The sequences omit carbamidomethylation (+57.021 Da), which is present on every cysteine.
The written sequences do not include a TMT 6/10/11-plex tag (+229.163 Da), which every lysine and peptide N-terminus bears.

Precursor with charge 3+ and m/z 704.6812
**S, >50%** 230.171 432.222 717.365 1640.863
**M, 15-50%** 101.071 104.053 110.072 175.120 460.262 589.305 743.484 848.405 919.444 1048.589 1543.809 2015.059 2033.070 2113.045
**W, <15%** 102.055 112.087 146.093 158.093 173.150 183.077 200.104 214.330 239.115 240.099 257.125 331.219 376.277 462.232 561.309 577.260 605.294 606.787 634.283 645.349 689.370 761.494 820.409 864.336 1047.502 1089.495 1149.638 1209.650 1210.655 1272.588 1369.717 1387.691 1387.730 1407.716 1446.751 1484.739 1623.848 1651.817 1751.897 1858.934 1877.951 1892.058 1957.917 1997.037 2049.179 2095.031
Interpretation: KMSGADTVGDDDEASR
Posterior probability: 0.90
Modified residues: only the fixed ones; Chemical formula: C79[13C]8H144N22[15N]2O34S; Share of listed intensity explained: 19%; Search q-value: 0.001; Protein match: Regulator of G-protein signaling 3 (RGS3, P49796); Residues: 1005-1020; Protein's organism: Homo sapiens; Observed mass: 2111.022 Da; Order not fixed by the main ion series: K1-D6, G9-D11, E13-S15
Assignments: Imm-E 102.055, Imm-M 104.053, Imm-R-NH3 112.087, y1-NH3 158.093, y1 175.120, intact tag 230.171, y4 462.232, y5 577.260, y8 864.336, b6 1048.589, b7 1149.638

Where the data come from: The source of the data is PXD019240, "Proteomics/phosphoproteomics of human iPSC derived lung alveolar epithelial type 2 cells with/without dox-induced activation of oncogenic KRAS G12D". Material from Homo sapiens was analysed. Sample conditions: strain: iPSC line with NKX2-1 GFP and SFTPC tdTomato reporters; material: iPSC-derived alveolar epithelial type 2 cells; genotype: doxycycline-inducible KRAS G12D in AAVS1; extract: whole proteome; tmt mix: doxycycline vs vehicle. The peptides result from digestion with trypsin. The measurements were made on Q Exactive HF-X. Fragment m/z values are singly charged equivalents where a charge could be assigned, and as recorded otherwise.